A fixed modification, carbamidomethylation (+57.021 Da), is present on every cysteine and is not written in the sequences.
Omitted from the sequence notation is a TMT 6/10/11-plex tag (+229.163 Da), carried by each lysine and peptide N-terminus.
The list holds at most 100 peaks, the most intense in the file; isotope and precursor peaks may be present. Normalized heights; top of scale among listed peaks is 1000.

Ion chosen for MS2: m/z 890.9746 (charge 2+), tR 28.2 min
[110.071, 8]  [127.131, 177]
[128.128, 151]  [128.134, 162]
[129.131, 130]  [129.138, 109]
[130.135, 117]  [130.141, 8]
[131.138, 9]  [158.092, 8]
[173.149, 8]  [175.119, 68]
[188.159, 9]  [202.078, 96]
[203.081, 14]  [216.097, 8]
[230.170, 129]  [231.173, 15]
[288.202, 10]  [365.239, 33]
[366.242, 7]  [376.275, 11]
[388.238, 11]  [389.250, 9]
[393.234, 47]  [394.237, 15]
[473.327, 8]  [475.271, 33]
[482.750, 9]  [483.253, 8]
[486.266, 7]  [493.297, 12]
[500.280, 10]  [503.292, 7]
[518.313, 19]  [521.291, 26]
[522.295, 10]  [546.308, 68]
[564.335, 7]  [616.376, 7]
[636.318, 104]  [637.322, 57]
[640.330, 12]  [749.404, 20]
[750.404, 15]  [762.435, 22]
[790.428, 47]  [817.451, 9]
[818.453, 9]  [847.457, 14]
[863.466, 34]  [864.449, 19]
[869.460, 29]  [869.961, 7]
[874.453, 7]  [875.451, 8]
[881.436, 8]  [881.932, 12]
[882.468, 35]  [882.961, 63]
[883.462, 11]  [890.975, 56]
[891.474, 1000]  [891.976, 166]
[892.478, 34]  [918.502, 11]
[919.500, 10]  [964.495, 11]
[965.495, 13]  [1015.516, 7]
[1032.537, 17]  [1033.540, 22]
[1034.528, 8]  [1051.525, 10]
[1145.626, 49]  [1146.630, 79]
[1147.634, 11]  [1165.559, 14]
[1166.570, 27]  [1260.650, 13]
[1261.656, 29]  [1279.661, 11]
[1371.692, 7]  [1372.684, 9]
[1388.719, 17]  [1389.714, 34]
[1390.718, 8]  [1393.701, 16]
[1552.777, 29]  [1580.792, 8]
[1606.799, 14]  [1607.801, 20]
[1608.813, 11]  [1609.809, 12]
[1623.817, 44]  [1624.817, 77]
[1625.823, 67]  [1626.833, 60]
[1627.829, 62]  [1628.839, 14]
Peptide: YQDLNTSNLNTIR (0.99)
Monoisotopic mass: 1779.9318 Da
Share of listed intensity explained: 41%
Cleavages seen: 12 of 12
Assigned peaks: y1 at 175.119; y2 at 288.202; y3 at 389.250; y4 at 503.292; y5 at 616.376; y7 at 817.451; y8 at 918.502; y9 at 1032.537; y10 at 1145.626; y11 at 1260.650; y12 at 1388.719; b1 at 393.234; b2 at 521.291; b3 at 636.318; b4 at 749.404; b6 at 964.495; b7 at 1051.525; b8 at 1165.559; y1-NH3 at 158.092; y4-NH3 at 486.266; y9-NH3 at 1015.516; y12-NH3 at 1371.692; a1 at 365.239; a2 at 493.297; prec++ at 890.975; whole tag at 230.170; reporter at 127.131; reporter at 128.128; reporter at 128.134; reporter at 129.131; reporter at 129.138; reporter at 130.135; reporter at 130.141; reporter at 131.138; whole tag iso1 at 231.173; a1 iso1 at 366.242; b1 iso1 at 394.237; b2 iso1 at 522.295; b3 iso1 at 637.322; b4 iso1 at 750.404; y7 iso1 at 818.453; y8 iso1 at 919.500; b6 iso1 at 965.495; y12-NH3 iso1 at 1372.684

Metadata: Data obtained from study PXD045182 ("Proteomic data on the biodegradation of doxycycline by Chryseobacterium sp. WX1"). Species: Chryseobacterium sp. P567. Peptides were generated by digestion with trypsin. Fragmentation: HCD; instrument: Orbitrap Exploris 480.